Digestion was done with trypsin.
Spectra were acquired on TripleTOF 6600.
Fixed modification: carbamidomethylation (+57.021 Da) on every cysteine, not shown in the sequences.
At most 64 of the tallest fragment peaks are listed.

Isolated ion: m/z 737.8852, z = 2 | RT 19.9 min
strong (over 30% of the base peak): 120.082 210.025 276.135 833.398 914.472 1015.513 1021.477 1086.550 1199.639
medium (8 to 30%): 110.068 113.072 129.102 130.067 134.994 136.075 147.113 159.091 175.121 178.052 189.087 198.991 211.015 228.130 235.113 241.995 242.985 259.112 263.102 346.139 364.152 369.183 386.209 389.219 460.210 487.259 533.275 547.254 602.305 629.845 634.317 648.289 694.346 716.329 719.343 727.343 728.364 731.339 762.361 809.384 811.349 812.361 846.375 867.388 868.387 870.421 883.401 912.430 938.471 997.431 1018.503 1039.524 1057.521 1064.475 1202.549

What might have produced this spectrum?
FQLATGQLENPTR, probability 99%

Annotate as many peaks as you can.
1086.55 [y10]; 1015.51 [y9]; 1199.64 [y11]; 120.08 [Imm-F]; 276.14 [b2]; 914.47 [y8]; 728.36 [b7-H2O]; 389.22 [b3]; 175.12 [y1]; 487.26 [y4]; 259.11 [b2-NH3]